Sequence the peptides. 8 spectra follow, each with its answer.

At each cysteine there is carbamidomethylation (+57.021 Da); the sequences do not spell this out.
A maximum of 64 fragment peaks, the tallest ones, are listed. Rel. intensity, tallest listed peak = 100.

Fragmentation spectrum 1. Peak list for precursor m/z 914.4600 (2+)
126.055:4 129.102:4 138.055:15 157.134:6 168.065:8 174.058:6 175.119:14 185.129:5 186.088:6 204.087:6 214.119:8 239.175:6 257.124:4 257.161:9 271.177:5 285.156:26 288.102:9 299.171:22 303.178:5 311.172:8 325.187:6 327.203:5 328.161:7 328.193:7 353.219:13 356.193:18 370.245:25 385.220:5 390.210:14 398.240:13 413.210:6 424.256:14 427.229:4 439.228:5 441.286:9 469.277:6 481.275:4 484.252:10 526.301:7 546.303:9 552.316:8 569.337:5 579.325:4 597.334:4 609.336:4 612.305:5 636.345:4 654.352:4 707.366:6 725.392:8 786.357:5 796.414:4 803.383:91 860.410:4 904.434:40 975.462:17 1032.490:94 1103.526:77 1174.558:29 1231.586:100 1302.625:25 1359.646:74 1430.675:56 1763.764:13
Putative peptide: LAGGVAGAGAAGATPCGVSGAR, very high, 99%
Mass error: -0.2 ppm | Organism: Trypanosoma brucei
Labelled peaks:
126.055 4 ?
129.102 4 ?
138.055 15 ?
157.134 6 a2
168.065 8 ?
174.058 6 ?
175.119 14 y1
185.129 5 b2
186.088 6 int(AGG)
204.087 6 ?
214.119 8 int(GGV)
239.175 6 ?
257.124 4 int(AGAG)
257.161 9 ?
271.177 5 a4
285.156 26 int(AGGV)
288.102 9 ?
299.171 22 b4
303.178 5 y3
311.172 8 ?
325.187 6 ?
327.203 5 ?
328.161 7 ?
328.193 7 ?
353.219 13 ?
356.193 18 ?
370.245 25 a5
385.220 5 ?
390.210 14 y4
398.240 13 b5
413.210 6 ?
424.256 14 ?
427.229 4 ?
439.228 5 ?
441.286 9 ?
469.277 6 b6
481.275 4 ?
484.252 10 ?
526.301 7 b7
546.303 9 y6
552.316 8 ?
569.337 5 a8
579.325 4 b8-H2O
597.334 4 b8
609.336 4 ?
612.305 5 ?
636.345 4 b9-H2O
654.352 4 b9
707.366 6 ?
725.392 8 b10
786.357 5 y8-NH3
796.414 4 ?
803.383 91 y8
860.410 4 ?
904.434 40 y9
975.462 17 y10
1032.490 94 y11
1103.526 77 y12
1174.558 29 y13
1231.586 100 y14
1302.625 25 y15
1359.646 74 y16
1430.675 56 y17
1763.764 13 ?

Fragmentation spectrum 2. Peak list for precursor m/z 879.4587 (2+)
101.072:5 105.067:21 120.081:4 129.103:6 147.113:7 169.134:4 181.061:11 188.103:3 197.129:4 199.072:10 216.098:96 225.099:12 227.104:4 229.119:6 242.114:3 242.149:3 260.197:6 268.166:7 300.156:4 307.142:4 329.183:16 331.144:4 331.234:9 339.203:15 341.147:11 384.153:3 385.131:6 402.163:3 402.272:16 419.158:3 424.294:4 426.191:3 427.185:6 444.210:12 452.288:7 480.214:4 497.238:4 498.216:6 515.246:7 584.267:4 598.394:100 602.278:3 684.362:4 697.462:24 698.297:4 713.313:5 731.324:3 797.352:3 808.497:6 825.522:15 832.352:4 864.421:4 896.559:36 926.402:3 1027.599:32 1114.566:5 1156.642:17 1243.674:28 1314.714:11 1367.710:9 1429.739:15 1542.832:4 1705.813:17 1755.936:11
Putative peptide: SQLDASEMAQVPVAALK, very high, 99%
Mass error: -0.1 ppm
Labelled peaks:
101.072 5 imm Q
105.067 21 ?
120.081 4 ?
129.103 6 y1-H2O
147.113 7 y1
169.134 4 int(VP-CO)
181.061 11 ?
188.103 3 a2
197.129 4 int(VP)
199.072 10 b2-NH3
216.098 96 b2
225.099 12 ?
227.104 4 ?
229.119 6 int(LD)
242.114 3 ?
242.149 3 int(QL)
260.197 6 y2
268.166 7 int(PVA)
300.156 4 int(LDA)
307.142 4 ?
329.183 16 b3
331.144 4 int(MAQ)
331.234 9 y3
339.203 15 int(PVAA)
341.147 11 ?
384.153 3 ?
385.131 6 ?
402.163 3 ?
402.272 16 y4
419.158 3 int(ASEM)
424.294 4 ?
426.191 3 ?
427.185 6 b4-NH3
444.210 12 b4
452.288 7 int(PVAAL)
480.214 4 ?
497.238 4 b5-H2O
498.216 6 b5-NH3
515.246 7 b5
584.267 4 b6-H2O
598.394 100 y6
602.278 3 b6
684.362 4 ?
697.462 24 y7
698.297 4 ?
713.313 5 b7-H2O
731.324 3 b7
797.352 3 ?
808.497 6 y8-NH3
825.522 15 y8
832.352 4 ?
864.421 4 ?
896.559 36 y9
926.402 3 ?
1027.599 32 y10
1114.566 5 ?
1156.642 17 y11
1243.674 28 y12
1314.714 11 y13
1367.710 9 ?
1429.739 15 y14
1542.832 4 y15
1705.813 17 ?
1755.936 11 ?

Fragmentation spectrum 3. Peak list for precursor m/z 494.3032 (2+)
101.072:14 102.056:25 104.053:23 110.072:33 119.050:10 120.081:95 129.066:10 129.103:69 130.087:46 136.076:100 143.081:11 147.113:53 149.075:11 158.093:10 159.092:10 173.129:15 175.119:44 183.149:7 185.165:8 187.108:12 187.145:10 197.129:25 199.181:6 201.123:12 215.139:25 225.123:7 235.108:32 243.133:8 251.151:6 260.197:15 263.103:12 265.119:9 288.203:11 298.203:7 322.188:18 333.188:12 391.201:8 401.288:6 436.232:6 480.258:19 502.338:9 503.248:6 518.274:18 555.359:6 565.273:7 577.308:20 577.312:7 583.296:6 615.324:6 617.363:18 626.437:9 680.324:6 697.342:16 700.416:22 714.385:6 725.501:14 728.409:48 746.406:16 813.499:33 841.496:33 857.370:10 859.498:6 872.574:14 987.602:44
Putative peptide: DFVRPLLK, very high, 99%
Mass error: +0.6 ppm | Organism: Trypanosoma brucei
Labelled peaks:
101.072 14 ?
102.056 25 ?
104.053 23 ?
110.072 33 ?
119.050 10 ?
120.081 95 imm F
129.066 10 ?
129.103 69 y1-H2O
130.087 46 y1-NH3
136.076 100 ?
143.081 11 ?
147.113 53 y1
149.075 11 ?
158.093 10 ?
159.092 10 ?
173.129 15 ?
175.119 44 ?
183.149 7 ?
185.165 8 ?
187.108 12 ?
187.145 10 ?
197.129 25 ?
199.181 6 ?
201.123 12 ?
215.139 25 ?
225.123 7 ?
235.108 32 a2
243.133 8 ?
251.151 6 ?
260.197 15 y2
263.103 12 b2
265.119 9 ?
288.203 11 ?
298.203 7 ?
322.188 18 ?
333.188 12 ?
391.201 8 ?
401.288 6 ?
436.232 6 ?
480.258 19 ?
502.338 9 ?
503.248 6 ?
518.274 18 b4
555.359 6 ?
565.273 7 ?
577.308 20 ?
577.312 7 ?
583.296 6 ?
615.324 6 b5
617.363 18 ?
626.437 9 y5
680.324 6 ?
697.342 16 ?
700.416 22 a6
714.385 6 ?
725.501 14 y6
728.409 48 b6
746.406 16 ?
813.499 33 a7
841.496 33 b7
857.370 10 ?
859.498 6 ?
872.574 14 y7
987.602 44 precursor

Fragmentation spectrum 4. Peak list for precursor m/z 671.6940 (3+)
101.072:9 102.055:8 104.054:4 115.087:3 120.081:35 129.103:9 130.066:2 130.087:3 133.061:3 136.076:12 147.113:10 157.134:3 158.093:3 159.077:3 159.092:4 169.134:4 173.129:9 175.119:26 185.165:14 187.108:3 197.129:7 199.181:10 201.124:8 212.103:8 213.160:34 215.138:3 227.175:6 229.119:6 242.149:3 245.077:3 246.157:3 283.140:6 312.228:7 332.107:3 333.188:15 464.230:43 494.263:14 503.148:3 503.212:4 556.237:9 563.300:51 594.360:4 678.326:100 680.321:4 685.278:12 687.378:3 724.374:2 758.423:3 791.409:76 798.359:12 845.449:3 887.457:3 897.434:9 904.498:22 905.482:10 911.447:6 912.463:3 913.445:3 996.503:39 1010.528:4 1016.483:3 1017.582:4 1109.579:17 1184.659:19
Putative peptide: IVVPNAASDELLLDVMSAR, very high, 99%
Mass error: -0.5 ppm | Organism: Trypanosoma brucei
Labelled peaks:
101.072 9 ?
102.055 8 imm E
104.054 4 imm M
115.087 3 ?
120.081 35 ?
129.103 9 ?
130.066 2 ?
130.087 3 ?
133.061 3 ?
136.076 12 ?
147.113 10 ?
157.134 3 ?
158.093 3 y1-NH3
159.077 3 int(AS)
159.092 4 ?
169.134 4 int(VP-CO)
173.129 9 ?
175.119 26 y1
185.165 14 a2
187.108 3 ?
197.129 7 int(VP)
199.181 10 int(LL-CO)
201.124 8 int(LD-CO)
212.103 8 int(PN)
213.160 34 b2
215.138 3 ?
227.175 6 int(LL)
229.119 6 int(LD)
242.149 3 ?
245.077 3 int(DE)
246.157 3 y2
283.140 6 int(PNA)
312.228 7 b3
332.107 3 int(SDE)
333.188 15 y3
464.230 43 y4
494.263 14 ?
503.148 3 ?
503.212 4 ?
556.237 9 int(PNAASD)
563.300 51 y5
594.360 4 b6
678.326 100 y6
680.321 4 ?
685.278 12 ?
687.378 3 ?
724.374 2 ?
758.423 3 ?
791.409 76 y7
798.359 12 ?
845.449 3 ?
887.457 3 ?
897.434 9 ?
904.498 22 y8
905.482 10 ?
911.447 6 ?
912.463 3 ?
913.445 3 ?
996.503 39 b10
1010.528 4 ?
1016.483 3 ?
1017.582 4 y9
1109.579 17 b11
1184.659 19 ?

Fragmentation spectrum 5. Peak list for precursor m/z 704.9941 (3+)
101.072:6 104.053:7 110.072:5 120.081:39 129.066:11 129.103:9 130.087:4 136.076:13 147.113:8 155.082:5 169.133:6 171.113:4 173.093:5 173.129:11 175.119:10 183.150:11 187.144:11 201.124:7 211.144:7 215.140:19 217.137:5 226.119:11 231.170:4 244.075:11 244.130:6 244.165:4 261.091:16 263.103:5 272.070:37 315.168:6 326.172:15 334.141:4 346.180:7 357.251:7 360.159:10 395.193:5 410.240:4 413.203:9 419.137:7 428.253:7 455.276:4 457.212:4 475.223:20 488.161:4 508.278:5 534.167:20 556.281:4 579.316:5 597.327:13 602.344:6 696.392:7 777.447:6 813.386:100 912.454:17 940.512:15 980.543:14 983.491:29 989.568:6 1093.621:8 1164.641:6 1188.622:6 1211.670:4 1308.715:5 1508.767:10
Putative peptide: [-17.0265]-QCFDAPIDSIAVPSSETHR, high, 90%
Mass error: +1.1 ppm | Organism: Trypanosoma brucei
Labelled peaks:
101.072 6 imm Q
104.053 7 ?
110.072 5 imm H
120.081 39 imm F
129.066 11 ?
129.103 9 ?
130.087 4 ?
136.076 13 ?
147.113 8 ?
155.082 5 ?
169.133 6 ?
171.113 4 int(AV)
173.093 5 ?
173.129 11 int(SI-CO)
175.119 10 y1
183.150 11 int(PI-CO)
187.144 11 ?
201.124 7 int(SI)
211.144 7 int(PI)
215.140 19 ?
217.137 5 ?
226.119 11 ?
231.170 4 ?
244.075 11 a2
244.130 6 ?
244.165 4 ?
261.091 16 ?
263.103 5 int(FD)
272.070 37 b2
315.168 6 ?
326.172 15 int(PID)
334.141 4 int(FDA)
346.180 7 ?
357.251 7 ?
360.159 10 ?
395.193 5 ?
410.240 4 ?
413.203 9 int(PIDS)
419.137 7 b3
428.253 7 ?
455.276 4 ?
457.212 4 ?
475.223 20 ?
488.161 4 ?
508.278 5 ?
534.167 20 b4
556.281 4 ?
579.316 5 ?
597.327 13 int(PIDSIA)
602.344 6 ?
696.392 7 ?
777.447 6 ?
813.386 100 y7
912.454 17 y8
940.512 15 ?
980.543 14 ?
983.491 29 y9
989.568 6 ?
1093.621 8 ?
1164.641 6 ?
1188.622 6 ?
1211.670 4 ?
1308.715 5 ?
1508.767 10 y14

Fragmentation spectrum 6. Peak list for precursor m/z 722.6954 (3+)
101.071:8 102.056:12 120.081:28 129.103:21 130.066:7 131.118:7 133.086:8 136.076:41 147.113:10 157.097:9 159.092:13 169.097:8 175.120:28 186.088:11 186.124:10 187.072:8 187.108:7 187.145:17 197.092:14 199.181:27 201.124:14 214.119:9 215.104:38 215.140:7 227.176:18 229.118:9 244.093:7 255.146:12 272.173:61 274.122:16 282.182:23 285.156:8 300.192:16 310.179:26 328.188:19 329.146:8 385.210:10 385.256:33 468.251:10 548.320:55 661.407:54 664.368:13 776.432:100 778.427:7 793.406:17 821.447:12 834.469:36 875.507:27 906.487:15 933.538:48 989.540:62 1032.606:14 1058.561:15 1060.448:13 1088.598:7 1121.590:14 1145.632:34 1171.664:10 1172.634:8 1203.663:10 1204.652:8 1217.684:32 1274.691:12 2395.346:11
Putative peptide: [+42.0106]-ATIGTYNEEGVNVDLYIPR, very high, 99%
Mass error: +0.1 ppm
Labelled peaks:
101.071 8 ?
102.056 12 imm E
120.081 28 ?
129.103 21 int(GV-CO)
130.066 7 ?
131.118 7 ?
133.086 8 ?
136.076 41 imm Y
147.113 10 ?
157.097 9 int(GV)
159.092 13 ?
169.097 8 ?
175.120 28 y1
186.088 11 ?
186.124 10 int(VN-CO)
187.072 8 int(EG)
187.108 7 a2
187.145 17 int(TI-CO)
197.092 14 b2-H2O
199.181 27 ?
201.124 14 int(DL-CO)
214.119 9 int(VN)
215.104 38 b2
215.140 7 int(TI)
227.176 18 ?
229.118 9 int(DL)
244.093 7 int(NE)
255.146 12 y2-NH3
272.173 61 y2
274.122 16 ?
282.182 23 ?
285.156 8 ?
300.192 16 a3
310.179 26 b3-H2O
328.188 19 b3
329.146 8 int(NVD)
385.210 10 b4
385.256 33 y3
468.251 10 b5-H2O
548.320 55 y4
661.407 54 y5
664.368 13 ?
776.432 100 y6
778.427 7 ?
793.406 17 ?
821.447 12 ?
834.469 36 ?
875.507 27 y7
906.487 15 ?
933.538 48 ?
989.540 62 y8
1032.606 14 ?
1058.561 15 ?
1060.448 13 ?
1088.598 7 ?
1121.590 14 ?
1145.632 34 y10
1171.664 10 ?
1172.634 8 ?
1203.663 10 ?
1204.652 8 ?
1217.684 32 ?
1274.691 12 y11
2395.346 11 ?

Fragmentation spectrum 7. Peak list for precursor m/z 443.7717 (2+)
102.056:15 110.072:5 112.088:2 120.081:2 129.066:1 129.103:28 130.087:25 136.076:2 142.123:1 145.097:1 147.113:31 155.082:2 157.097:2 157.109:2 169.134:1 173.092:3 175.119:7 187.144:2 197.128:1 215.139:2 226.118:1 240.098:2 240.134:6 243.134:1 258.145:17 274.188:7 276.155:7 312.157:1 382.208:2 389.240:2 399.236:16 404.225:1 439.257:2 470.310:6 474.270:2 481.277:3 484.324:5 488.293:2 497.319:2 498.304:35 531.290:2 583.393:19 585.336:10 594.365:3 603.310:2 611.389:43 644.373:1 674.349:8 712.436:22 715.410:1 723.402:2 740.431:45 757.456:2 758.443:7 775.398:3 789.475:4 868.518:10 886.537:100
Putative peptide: RIEVLEK, very high, 98%
Mass error: +0.5 ppm | Organism: Trypanosoma brucei
Labelled peaks:
102.056 15 imm E
110.072 5 ?
112.088 2 imm R-NH3
120.081 2 ?
129.066 1 ?
129.103 28 y1-H2O
130.087 25 y1-NH3
136.076 2 ?
142.123 1 ?
145.097 1 ?
147.113 31 y1
155.082 2 ?
157.097 2 ?
157.109 2 ?
169.134 1 ?
173.092 3 ?
175.119 7 ?
187.144 2 ?
197.128 1 ?
215.139 2 int(IE-CO)
226.118 1 ?
240.098 2 ?
240.134 6 ?
243.134 1 int(IE)
258.145 17 y2-H2O
274.188 7 ?
276.155 7 y2
312.157 1 ?
382.208 2 b3-NH3
389.240 2 y3
399.236 16 b3
404.225 1 ?
439.257 2 ?
470.310 6 a4
474.270 2 ?
481.277 3 b4-NH3
484.324 5 ?
488.293 2 ?
497.319 2 ?
498.304 35 b4
531.290 2 ?
583.393 19 a5
585.336 10 ?
594.365 3 b5-NH3
603.310 2 ?
611.389 43 b5
644.373 1 ?
674.349 8 ?
712.436 22 a6
715.410 1 ?
723.402 2 b6-NH3
740.431 45 b6
757.456 2 ?
758.443 7 ?
775.398 3 ?
789.475 4 ?
868.518 10 ?
886.537 100 precursor

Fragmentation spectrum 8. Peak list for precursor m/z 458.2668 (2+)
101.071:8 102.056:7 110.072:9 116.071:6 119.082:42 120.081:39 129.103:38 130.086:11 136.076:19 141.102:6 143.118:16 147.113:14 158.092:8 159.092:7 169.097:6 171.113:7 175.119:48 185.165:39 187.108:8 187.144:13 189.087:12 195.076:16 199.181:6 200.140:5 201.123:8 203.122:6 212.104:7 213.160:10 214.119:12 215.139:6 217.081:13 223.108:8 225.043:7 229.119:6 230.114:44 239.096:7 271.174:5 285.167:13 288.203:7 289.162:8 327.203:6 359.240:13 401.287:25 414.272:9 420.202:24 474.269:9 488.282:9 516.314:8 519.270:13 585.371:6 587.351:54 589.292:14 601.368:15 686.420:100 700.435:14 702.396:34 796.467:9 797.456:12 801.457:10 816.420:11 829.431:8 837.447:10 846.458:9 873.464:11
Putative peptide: TQVADLIR, very high, 99%
Mass error: +0.6 ppm | Organism: Trypanosoma brucei
Labelled peaks:
101.071 8 imm Q
102.056 7 ?
110.072 9 ?
116.071 6 ?
119.082 42 ?
120.081 39 ?
129.103 38 ?
130.086 11 ?
136.076 19 ?
141.102 6 ?
143.118 16 ?
147.113 14 ?
158.092 8 y1-NH3
159.092 7 ?
169.097 6 ?
171.113 7 ?
175.119 48 y1
185.165 39 ?
187.108 8 ?
187.144 13 ?
189.087 12 ?
195.076 16 ?
199.181 6 ?
200.140 5 ?
201.123 8 ?
203.122 6 ?
212.104 7 b2-H2O
213.160 10 ?
214.119 12 ?
215.139 6 ?
217.081 13 ?
223.108 8 ?
225.043 7 ?
229.119 6 ?
230.114 44 b2
239.096 7 ?
271.174 5 y2-NH3
285.167 13 ?
288.203 7 y2
289.162 8 ?
327.203 6 ?
359.240 13 ?
401.287 25 y3
414.272 9 ?
420.202 24 ?
474.269 9 ?
488.282 9 ?
516.314 8 y4
519.270 13 ?
585.371 6 ?
587.351 54 y5
589.292 14 ?
601.368 15 ?
686.420 100 y6
700.435 14 ?
702.396 34 ?
796.467 9 y7-H2O
797.456 12 y7-NH3
801.457 10 ?
816.420 11 ?
829.431 8 ?
837.447 10 ?
846.458 9 ?
873.464 11 ?

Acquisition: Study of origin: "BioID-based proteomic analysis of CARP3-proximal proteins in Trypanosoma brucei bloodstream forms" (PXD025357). organism=Trypanosoma brucei. The proteins had been digested by trypsin. Instrument used: Q Exactive. The peak lists were processed by MaxQuant, which moves fragments of known charge to their 1+ m/z.